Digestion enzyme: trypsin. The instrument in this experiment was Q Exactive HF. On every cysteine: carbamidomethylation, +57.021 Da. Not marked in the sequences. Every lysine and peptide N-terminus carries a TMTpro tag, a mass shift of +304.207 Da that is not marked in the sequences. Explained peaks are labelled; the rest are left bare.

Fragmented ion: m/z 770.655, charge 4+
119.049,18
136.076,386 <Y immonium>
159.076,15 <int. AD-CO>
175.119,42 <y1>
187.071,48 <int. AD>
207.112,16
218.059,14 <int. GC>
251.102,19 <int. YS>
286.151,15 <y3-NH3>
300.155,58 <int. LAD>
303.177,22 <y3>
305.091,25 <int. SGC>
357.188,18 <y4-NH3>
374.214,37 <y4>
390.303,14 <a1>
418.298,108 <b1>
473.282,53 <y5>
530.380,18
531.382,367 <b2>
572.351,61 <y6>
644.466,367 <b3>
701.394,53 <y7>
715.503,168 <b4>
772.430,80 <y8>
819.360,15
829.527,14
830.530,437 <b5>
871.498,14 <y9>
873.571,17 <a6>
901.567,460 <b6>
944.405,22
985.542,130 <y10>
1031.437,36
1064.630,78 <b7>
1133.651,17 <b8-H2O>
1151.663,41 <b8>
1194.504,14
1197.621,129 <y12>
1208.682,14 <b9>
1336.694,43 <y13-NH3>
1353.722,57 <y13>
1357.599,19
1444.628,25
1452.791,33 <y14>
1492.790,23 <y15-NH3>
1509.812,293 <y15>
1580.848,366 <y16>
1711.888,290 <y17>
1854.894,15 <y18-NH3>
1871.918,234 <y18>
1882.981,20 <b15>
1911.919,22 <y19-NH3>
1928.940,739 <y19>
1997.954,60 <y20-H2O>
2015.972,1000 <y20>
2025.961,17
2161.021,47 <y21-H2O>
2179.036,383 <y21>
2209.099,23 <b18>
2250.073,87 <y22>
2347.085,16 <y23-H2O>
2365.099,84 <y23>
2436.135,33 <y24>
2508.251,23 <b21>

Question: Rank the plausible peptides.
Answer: LLLADAYSGCMAGVRPDNVAEVVAGAR
Confidence: 99%

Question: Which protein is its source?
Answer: Kelch repeat and BTB domain containing 11 (Kbtbd11, D4A5J1), residues 192 to 218.

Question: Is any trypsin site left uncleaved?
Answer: Zero missed sites.

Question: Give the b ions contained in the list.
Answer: b1, b2, b3, b4, b5, b6, b7, b8, b9, b15, b18 and b21.